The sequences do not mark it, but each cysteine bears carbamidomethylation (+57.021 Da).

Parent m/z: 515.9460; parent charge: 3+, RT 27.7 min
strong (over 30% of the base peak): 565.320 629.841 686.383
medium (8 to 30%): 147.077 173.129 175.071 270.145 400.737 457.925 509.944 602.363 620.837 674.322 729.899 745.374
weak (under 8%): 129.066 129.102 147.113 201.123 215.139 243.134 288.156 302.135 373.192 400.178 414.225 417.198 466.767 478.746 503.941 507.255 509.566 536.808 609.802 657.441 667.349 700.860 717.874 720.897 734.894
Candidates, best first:
  SSLEGTNAEIQRLK, 99%
Error: +0.2 ppm; Matched intensity: 79%; Cleavages seen: 7 of 13; Measured neutral mass: 1544.816 Da
Ion assignments: 129.102 (y1-H2O), 147.077 (a2), 147.113 (y1), 173.129 (internal SL-CO), 175.071 (b2), 201.123 (internal SL), 215.139 (internal LE-CO), 243.134 (internal LE), 270.145 (b3-H2O), 288.156 (b3), 417.198 (b4), 457.925 (y12+++), 509.944 (precursor-H2O+++), 536.808 (y9++), 565.320 (y10++), 620.837 (y11-H2O++), 629.841 (y11++), 657.441 (y5), 686.383 (y12++), 720.897 (y13-H2O++), 729.899 (y13++)

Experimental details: Experimental condition: run type: standard. Ions fragmented via HCD. Material: synthetic peptides.